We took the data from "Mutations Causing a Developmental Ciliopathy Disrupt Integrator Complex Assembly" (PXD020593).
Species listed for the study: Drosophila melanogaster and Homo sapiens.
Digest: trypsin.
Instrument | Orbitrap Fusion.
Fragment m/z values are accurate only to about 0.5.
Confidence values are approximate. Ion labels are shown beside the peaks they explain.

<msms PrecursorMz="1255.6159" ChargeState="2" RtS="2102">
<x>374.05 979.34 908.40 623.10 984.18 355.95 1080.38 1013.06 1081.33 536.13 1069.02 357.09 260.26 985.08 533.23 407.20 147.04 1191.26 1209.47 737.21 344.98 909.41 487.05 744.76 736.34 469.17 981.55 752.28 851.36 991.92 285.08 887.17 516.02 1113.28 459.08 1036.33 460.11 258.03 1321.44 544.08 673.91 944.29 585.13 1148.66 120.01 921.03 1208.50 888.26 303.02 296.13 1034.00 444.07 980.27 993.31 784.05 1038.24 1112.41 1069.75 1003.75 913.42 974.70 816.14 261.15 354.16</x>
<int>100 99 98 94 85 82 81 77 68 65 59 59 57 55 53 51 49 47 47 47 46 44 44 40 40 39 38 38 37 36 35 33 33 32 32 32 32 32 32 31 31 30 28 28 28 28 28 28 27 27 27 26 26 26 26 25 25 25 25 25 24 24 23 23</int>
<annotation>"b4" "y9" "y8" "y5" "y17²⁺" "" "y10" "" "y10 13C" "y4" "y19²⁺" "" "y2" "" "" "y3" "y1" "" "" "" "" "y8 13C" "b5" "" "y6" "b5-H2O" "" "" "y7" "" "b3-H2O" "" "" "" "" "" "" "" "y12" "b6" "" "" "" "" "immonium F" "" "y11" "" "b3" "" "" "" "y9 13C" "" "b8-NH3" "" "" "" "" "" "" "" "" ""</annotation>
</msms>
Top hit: SQSALGPC[Carbamidomethyl]QM[Oxidation]LLQTAGDISEFIK
P(correct): 99%
PTMs: carbamidomethylation on C8 and oxidation on M10
Monoisotopic mass: 2509.2193 Da
Precursor mass error: -0.8 ppm
Share of listed intensity explained: 49%
Neutral mass: 2509.217 Da
Stretches of unproven order: S1-S3, P7-L11